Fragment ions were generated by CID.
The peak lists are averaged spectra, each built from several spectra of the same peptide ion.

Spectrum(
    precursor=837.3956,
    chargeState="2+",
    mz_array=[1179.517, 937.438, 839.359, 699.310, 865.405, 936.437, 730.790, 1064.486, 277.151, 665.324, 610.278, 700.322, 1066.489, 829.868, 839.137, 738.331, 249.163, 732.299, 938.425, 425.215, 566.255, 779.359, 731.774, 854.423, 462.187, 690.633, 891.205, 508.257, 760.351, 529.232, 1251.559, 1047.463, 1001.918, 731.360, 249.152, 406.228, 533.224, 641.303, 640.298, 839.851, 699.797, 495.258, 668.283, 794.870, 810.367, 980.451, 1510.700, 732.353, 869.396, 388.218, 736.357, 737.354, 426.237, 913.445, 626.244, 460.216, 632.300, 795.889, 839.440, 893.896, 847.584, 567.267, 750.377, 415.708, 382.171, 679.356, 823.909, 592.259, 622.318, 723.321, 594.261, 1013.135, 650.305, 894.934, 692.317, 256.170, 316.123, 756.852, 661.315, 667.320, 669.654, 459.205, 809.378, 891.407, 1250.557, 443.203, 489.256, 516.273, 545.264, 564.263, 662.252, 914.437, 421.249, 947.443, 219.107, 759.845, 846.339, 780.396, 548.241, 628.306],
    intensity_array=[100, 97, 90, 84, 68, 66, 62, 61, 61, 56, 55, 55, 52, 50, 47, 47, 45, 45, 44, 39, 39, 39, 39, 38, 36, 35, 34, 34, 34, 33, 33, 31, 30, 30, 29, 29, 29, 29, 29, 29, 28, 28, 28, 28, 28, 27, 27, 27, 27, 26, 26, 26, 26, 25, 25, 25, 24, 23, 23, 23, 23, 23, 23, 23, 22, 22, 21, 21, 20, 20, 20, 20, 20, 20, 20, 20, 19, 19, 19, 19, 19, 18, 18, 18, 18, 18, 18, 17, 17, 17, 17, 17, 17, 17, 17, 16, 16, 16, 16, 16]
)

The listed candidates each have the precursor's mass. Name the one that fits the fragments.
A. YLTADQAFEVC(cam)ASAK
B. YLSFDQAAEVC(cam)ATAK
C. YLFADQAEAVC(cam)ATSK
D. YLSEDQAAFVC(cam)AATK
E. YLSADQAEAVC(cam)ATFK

Answer: C

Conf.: 0.99
What each peak is: 249.16 [a2] | 277.15 [b2] | 388.22 [y4-H2O] | 406.23 [y4] | 460.22 [y9-NH3++] | 462.19 [int. FADQ] | 495.26 [b4] | 548.24 [y5-H2O] | 566.26 [y5] | 567.27 [y5 isotope] | 592.26 [b5-H2O] | 610.28 [b5] | 665.32 [y6] | 699.31 [y13++] | 736.36 [y7] | 738.33 [b6] | 809.38 [b7] | 865.41 [y8] | 936.44 [y9] | 938.43 [b8] | 1047.46 [y10-NH3] | 1064.49 [y10] | 1179.52 [y11] | 1250.56 [y12] | 1510.70 [y14]